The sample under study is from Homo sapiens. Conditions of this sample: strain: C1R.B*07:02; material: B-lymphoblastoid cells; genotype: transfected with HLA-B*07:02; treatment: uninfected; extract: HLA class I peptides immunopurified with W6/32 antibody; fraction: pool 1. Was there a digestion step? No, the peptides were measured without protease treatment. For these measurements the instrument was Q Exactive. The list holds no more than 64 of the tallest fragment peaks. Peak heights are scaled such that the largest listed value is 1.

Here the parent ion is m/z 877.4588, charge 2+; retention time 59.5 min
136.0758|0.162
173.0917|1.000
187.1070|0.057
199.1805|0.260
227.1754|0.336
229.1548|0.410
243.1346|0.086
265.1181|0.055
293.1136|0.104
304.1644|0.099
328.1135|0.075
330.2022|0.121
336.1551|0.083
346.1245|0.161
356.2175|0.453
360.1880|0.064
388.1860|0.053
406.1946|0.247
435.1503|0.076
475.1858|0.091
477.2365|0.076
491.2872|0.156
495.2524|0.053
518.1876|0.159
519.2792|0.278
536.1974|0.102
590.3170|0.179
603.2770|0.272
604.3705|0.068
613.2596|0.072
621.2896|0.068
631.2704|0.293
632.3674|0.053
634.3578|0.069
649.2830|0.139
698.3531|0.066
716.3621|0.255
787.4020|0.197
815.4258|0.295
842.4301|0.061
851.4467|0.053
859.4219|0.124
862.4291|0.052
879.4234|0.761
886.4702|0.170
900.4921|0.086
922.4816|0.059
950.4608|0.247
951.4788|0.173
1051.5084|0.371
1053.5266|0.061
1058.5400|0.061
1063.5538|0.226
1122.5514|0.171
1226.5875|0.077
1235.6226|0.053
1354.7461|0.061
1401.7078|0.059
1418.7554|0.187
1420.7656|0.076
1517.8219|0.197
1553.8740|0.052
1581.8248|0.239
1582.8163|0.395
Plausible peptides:
1. LLEYIAPM[+15.9949]TEKLYPG (confidence 0.99)
Mods: oxidation on M8 | Formula: C82H128N16O24S | Theoretical neutral mass: 1752.9008 Da | Precursor error: +1.3 ppm | Share of listed intensity explained: 50% | Protein's organism: Homo sapiens | Order not fixed by the main ion series: P7-L12, P14-G15
Marked peaks: {"imm. Y": 136.08, "y2": 173.09, "a2": 199.18, "b2": 227.18, "y3": 336.16, "b3": 356.22, "LEY-H2O internal": 388.19, "LEY internal": 406.19, "PM[+15.9949]TE internal": 475.19, "EYIA internal": 477.24, "a4": 491.29, "b4": 519.28, "PM[+15.9949]TEK internal": 603.28, "a5": 604.37, "b5": 632.37, "PM[+15.9949]TEKL internal": 716.36, "y9": 1051.51, "y10": 1122.55, "y11": 1235.62, "b12": 1418.76, "b13-CH4SO": 1517.82, "b13": 1581.82, "b13 iso1": 1582.82}